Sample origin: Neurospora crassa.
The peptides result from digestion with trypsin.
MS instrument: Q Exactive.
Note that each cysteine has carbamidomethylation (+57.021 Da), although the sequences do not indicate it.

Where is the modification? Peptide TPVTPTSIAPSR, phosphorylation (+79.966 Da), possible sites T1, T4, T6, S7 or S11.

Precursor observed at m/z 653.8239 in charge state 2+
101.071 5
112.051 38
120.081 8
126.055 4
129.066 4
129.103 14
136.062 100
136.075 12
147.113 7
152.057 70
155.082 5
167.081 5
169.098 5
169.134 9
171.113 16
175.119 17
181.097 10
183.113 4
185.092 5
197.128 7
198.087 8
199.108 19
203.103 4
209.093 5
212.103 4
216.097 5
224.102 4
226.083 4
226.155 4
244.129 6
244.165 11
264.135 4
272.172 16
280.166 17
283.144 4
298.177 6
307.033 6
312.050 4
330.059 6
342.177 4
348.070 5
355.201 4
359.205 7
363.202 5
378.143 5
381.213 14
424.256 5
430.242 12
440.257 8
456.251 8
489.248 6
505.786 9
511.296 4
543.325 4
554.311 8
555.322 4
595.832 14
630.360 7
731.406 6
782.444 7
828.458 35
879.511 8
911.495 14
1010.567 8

It is on T4, making the peptide TPVT(ph)PTSIAPSR. With the modification on T4 there is a fit to y7+ at 731.406 and y8+ at 828.458; with it on T6 there is not. The signal assigned to b2+ at 199.108 and b3+ at 298.177 is compatible with T4 and not with T1. Take y6+ at 630.360, y7+ at 731.406 and y8+ at 828.458: this evidence fits T4 and not S7.

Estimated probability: 99%
Peak identities: {"828.458": "y8+", "199.108": "b2+", "175.119": "y1+", "280.166": "b3-H2O+", "171.113": "a2+", "911.495": "y9-H3PO4+", "381.213": "b4-H3PO4+", "430.242": "y4+", "181.097": "b2-H2O+", "505.786": "y10-H3PO4++", "554.311": "y11-H3PO4++", "1010.567": "y10-H3PO4+", "456.251": "y9-H3PO4++", "630.360": "y6+", "359.205": "y3+", "298.177": "b3+", "731.406": "y7+", "378.143": "int PVT(ph)", "342.177": "y3-NH3+", "543.325": "y5+"}